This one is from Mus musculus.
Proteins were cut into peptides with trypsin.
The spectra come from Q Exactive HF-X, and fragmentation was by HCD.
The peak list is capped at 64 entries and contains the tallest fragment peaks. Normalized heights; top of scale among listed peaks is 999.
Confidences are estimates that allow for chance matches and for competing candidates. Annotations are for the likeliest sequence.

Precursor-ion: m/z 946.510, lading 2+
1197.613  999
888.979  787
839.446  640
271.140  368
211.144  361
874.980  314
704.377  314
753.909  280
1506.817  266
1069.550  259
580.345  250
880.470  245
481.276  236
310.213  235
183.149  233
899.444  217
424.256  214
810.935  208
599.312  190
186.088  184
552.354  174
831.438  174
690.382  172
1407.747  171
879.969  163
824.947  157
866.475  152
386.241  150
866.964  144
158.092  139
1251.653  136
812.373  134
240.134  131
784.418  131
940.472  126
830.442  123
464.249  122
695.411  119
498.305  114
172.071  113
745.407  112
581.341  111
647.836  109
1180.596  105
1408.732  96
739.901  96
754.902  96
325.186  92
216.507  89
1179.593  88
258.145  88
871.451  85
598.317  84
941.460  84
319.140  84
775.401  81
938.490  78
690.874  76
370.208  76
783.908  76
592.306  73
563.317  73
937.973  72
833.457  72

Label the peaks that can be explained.
1197.613 -> b11, 888.979 -> b17++, 839.446 -> b16++, 271.140 -> VNG internal, 211.144 -> PL internal, 704.377 -> b13++, 753.909 -> b14++, 1506.817 -> b14, 1069.550 -> b10, 580.345 -> PLVNGV internal, 880.470 -> b17-NH3++, 481.276 -> PLVNG internal, 310.213 -> PLV internal, 183.149 -> PL-CO internal, 899.444 -> b8, 424.256 -> PLVN internal, 810.935 -> b15++, 599.312 -> b11++, 1407.747 -> b13, 879.969 -> b17-H2O++, 386.241 -> b3, 240.134 -> b2-H2O, 784.418 -> b7, 830.442 -> b16-H2O++, 695.411 -> y7, 172.071 -> NG internal, 745.407 -> b14-NH3++, 647.836 -> b12++, 1180.596 -> b11-NH3, 1179.593 -> b11-H2O, 258.145 -> b2, 871.451 -> a8, 598.317 -> b5, 370.208 -> VNGV internal

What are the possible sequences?
KEKPDSVDGLQPLVNGVP (99%)